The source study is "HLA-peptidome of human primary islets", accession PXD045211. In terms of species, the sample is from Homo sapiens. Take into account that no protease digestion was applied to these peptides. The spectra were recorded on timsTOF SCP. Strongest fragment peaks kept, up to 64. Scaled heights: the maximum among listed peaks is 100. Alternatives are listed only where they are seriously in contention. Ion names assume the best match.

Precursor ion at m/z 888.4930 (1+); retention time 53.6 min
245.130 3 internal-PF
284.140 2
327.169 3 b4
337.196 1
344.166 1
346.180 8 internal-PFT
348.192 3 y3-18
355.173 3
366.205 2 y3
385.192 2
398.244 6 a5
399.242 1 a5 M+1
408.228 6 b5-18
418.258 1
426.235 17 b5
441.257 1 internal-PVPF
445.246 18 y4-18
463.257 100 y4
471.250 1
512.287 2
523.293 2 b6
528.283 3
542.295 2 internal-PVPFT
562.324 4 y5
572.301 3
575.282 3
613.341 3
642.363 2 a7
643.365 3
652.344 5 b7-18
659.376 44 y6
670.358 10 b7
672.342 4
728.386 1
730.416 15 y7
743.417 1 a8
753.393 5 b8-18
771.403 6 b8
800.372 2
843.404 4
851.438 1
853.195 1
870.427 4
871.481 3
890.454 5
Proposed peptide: ASAPVPFTV
Match probability: 99%
PTMs: none
Elemental formula: C42H65N9O12
Calculated mass: 887.4753 Da
Error: +11.8 ppm
Matched intensity: 84%
Cleavages seen: 7 of 8
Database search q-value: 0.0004
Measured neutral mass: 887.486 Da
Residues whose order the peaks leave open: A1-S2